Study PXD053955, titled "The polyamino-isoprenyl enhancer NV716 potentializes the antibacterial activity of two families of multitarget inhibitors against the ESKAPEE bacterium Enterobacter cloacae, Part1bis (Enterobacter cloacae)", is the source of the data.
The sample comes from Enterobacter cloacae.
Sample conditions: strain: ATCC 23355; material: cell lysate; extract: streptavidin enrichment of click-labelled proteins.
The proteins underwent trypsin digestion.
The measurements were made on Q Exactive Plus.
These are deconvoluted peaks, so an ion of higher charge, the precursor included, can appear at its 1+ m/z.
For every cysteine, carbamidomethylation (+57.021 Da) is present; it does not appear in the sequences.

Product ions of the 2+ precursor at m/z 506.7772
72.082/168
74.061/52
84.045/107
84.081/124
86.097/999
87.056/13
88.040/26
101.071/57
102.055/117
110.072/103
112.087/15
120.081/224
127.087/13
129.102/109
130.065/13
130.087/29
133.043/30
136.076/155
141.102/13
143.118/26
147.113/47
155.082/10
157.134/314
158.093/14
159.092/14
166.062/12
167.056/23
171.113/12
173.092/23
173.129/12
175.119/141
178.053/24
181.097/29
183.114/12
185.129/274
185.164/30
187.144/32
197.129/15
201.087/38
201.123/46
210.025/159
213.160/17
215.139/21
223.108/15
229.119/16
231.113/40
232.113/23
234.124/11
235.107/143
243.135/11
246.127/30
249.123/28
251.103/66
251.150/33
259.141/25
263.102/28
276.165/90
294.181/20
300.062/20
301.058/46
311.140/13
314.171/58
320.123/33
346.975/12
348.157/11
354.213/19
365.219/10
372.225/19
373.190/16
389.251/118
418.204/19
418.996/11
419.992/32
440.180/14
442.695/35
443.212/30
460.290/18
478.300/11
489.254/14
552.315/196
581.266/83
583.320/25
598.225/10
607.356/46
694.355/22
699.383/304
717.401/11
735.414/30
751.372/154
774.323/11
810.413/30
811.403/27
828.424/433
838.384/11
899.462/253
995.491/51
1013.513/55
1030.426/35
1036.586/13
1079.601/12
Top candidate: LAEFYLTR [0.99]
Modifications: none
Calculated mass: 1011.5389 Da
Explained intensity: 62%
Cleavages seen: 7 of 7
From protein: 2-C-methyl-D-erythritol 4-phosphate cytidylyltransferase (ispD, A0A330G985)
Protein positions: 222-229
Order not shown by the fragments: none
Assignments: Imm-T = 74.061 | Imm-E-H2O = 84.045 | Imm-L/I = 86.097 | Imm-E = 102.055 | Imm-R-NH3 = 112.087 | Imm-F = 120.081 | Imm-Y = 136.076 | a(2) = 157.134 | y(1)-NH3 = 158.093 | internal AE-CO = 173.092 | y(1) = 175.119 | b(2) = 185.129 | internal LT-CO = 187.144 | internal LT-H2O = 197.129 | internal AE = 201.087 | internal LT = 215.139 | y(2)-NH3 = 259.141 | y(2) = 276.165 | internal FY = 311.140 | b(3) = 314.171 | internal AEF = 348.157 | y(3)-NH3 = 372.225 | y(3) = 389.251 | internal EFY = 440.180 | y(4) = 552.315 | y(5) = 699.383 | y(6)-H2O = 810.413 | y(6)-NH3 = 811.403 | y(6) = 828.424 | y(7) = 899.462